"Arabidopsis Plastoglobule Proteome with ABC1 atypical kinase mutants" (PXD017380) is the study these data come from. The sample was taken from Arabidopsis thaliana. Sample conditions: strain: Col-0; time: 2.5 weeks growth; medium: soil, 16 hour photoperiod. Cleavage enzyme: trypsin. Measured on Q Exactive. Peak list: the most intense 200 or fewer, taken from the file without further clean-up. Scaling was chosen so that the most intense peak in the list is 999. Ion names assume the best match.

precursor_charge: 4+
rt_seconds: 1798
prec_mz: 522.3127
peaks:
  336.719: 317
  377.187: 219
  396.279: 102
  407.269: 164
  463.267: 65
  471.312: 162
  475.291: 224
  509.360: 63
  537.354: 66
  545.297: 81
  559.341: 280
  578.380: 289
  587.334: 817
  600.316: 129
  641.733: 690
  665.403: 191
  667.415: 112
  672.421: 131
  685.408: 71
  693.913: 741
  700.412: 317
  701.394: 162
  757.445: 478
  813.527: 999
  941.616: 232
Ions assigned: 813.527 [y8] | 587.334 [b5] | 693.913 [y13++] | 641.733 [y18+++] | 757.445 [b7] | 700.412 [b6] | 578.380 [y11++] | 559.341 [a5] | 941.616 [y9] | 475.291 [y5] | 377.187 [b3] | 665.403 [y12++] | 407.269 [y8++] | 471.312 [y9++] | 672.421 [a6] | 685.408 [y13-NH3++]
Match: YGRPLLGC(pam)TIKPKLGLSAK
Match probability: 90%
Modified residues: propionamide on C8; Molecular formula: C95H164N26O24S; Precursor error: +4.0 ppm; Share of listed intensity explained: 85%; Backbone bonds with an ion: 9 of 18; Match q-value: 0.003; Order taken from the database: G2-R3, P4-L5, T9-I10, P12-L14, G15-K19